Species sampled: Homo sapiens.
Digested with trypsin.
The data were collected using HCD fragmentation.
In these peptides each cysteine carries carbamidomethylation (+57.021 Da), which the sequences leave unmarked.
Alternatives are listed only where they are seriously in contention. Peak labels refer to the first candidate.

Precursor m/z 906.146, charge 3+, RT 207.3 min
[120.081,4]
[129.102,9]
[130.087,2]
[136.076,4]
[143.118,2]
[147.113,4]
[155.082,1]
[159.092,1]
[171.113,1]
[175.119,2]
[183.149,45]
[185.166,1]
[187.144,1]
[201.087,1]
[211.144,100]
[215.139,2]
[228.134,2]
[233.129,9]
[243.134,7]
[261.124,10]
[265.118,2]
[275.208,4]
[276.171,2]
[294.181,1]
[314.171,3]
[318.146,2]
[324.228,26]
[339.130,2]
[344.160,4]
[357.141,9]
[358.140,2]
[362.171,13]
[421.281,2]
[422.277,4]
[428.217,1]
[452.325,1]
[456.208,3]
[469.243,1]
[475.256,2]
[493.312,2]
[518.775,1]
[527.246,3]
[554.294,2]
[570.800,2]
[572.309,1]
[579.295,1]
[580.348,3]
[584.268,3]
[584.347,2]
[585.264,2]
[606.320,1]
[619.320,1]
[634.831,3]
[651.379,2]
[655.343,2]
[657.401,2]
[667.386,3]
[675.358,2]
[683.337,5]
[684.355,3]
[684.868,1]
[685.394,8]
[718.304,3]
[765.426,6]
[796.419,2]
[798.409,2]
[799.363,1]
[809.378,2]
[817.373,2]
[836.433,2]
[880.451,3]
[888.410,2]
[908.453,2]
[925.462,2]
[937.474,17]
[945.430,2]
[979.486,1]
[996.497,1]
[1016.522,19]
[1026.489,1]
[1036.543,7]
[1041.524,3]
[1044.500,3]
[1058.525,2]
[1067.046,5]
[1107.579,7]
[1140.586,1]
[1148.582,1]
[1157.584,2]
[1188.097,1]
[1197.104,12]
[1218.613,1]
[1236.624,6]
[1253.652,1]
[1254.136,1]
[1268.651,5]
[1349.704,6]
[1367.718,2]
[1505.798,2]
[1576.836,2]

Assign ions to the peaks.
147.113 -> y1 +K; 275.208 -> y2 +K; 422.277 -> y3 +F; 493.312 -> y4 +A; 580.348 -> y5 +S; 651.379 -> y6 +A; 765.426 -> y7 +N; 880.451 -> y8 +D; 937.474 -> y9 +G; 469.243 -> y9^2; 1036.543 -> y10 +V; 518.775 -> y10^2; 1107.579 -> y11 +A; 554.294 -> y11^2; 1236.624 -> y12 +E; 1349.704 -> y13 +I; 675.358 -> y13^2; 1505.798 -> y15 +GV; 1576.836 -> y16 +A; 1016.522 -> y21^2; 1067.046 -> y22^2 +T; 1148.582 -> y23^2 +Y; 1197.104 -> y24^2 +P; 798.409 -> y24^3; 1253.652 -> y25^2 +L; 211.144 -> b2 +PL; 324.228 -> b3 +L; 421.281 -> b4 +P; 584.347 -> b5 +Y; 685.394 -> b6 +T; 1041.524 -> b10; 1140.586 -> b11 +V; 1268.651 -> b13 +AG; 1367.718 -> b14 +V; 129.102 -> y1-18; 130.087 -> y1-17; 1218.613 -> y12-18; 1058.525 -> y22-17^2; 1188.097 -> y24-18^2; 667.386 -> b6-18; 183.149 -> a2; 657.401 -> a6; 143.118 -> int(VA-28); 155.082 -> int(PG); 171.113 -> int(VA); 201.087 -> int(EA); 215.139 -> int(IE-28); 228.134 -> int(VAG); 233.129 -> int(PY-28); 243.134 -> int(IE); 261.124 -> int(PY); 265.118 -> int(YT); 276.171 -> int(FK); 314.171 -> int(IEA); 344.160 -> int(PYT-18); 357.141 -> int(PGSD); 362.171 -> int(PYT); 456.208 -> int(PGSDV); 475.256 -> int(LPYT); 527.246 -> int(PGSDVA); 120.081 -> imm. F; 136.076 -> imm. Y

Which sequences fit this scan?
PLLPYTPGSDVAGVIEAVGDNASAFKK
Probability: 99%
Next best: -